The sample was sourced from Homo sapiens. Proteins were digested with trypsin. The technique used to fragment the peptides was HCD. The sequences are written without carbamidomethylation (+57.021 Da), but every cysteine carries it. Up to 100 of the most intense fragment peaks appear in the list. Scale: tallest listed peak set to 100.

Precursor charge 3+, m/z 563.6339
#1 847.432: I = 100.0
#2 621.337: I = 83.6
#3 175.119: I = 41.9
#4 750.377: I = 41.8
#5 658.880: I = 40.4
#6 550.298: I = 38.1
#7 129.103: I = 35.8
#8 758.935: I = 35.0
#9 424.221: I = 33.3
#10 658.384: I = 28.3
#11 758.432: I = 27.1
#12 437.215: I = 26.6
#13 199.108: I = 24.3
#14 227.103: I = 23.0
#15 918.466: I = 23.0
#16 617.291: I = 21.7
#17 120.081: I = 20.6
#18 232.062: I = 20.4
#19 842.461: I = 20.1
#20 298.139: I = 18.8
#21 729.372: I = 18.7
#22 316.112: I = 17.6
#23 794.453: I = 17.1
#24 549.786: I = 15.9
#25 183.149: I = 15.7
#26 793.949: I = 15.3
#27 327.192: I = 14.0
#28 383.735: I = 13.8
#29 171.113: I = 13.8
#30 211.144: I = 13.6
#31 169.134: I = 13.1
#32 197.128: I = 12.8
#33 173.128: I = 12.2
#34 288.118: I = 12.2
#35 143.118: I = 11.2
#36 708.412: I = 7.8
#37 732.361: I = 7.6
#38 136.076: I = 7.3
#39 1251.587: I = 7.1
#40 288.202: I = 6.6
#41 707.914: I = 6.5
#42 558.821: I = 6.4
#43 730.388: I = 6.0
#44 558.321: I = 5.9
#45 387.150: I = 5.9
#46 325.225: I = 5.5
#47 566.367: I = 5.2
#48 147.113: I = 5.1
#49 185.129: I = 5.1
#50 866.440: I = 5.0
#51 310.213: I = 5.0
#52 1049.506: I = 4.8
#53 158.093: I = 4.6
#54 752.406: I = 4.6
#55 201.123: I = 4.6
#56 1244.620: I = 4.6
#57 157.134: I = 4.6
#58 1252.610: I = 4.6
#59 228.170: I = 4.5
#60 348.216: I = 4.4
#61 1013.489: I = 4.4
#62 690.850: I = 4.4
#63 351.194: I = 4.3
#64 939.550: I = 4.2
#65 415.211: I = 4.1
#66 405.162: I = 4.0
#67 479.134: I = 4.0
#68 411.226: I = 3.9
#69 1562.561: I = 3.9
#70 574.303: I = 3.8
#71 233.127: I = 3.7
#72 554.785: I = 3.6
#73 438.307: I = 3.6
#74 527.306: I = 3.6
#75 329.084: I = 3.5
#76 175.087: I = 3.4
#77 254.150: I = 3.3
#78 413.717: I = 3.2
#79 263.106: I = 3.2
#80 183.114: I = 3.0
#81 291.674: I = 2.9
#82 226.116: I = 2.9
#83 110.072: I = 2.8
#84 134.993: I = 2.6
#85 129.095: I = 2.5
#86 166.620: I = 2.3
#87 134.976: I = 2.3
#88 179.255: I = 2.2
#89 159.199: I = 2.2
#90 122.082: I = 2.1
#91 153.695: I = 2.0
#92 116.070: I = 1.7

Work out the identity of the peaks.
y7 (847.43), y5 (621.34), y1 (175.12), y6 (750.38), y4 (550.30), y7++ (424.22), y3 (437.22), int PE-CO (199.11), int PE (227.10), y8 (918.47), y10-H2O++ (617.29), F immonium (120.08), b7 (842.46), int APE (298.14), int PVKWM(+15.99)A (729.37), a2 (183.15), b2 (211.14), int PV-CO (169.13), int PV (197.13), y6-H2O (732.36), y10 (1251.59), int PVK (325.23), int AL (185.13), b3 (310.21), y1-NH3 (158.09), int AL-CO (157.13), int VK (228.17), y7-H2O++ (415.21), int WM(+15.99)A (405.16), int PEAL (411.23), b4 (438.31)

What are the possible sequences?
LPVKWM(+15.99)APEALFDR (98%)

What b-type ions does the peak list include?
b2, b3, b4 and b7.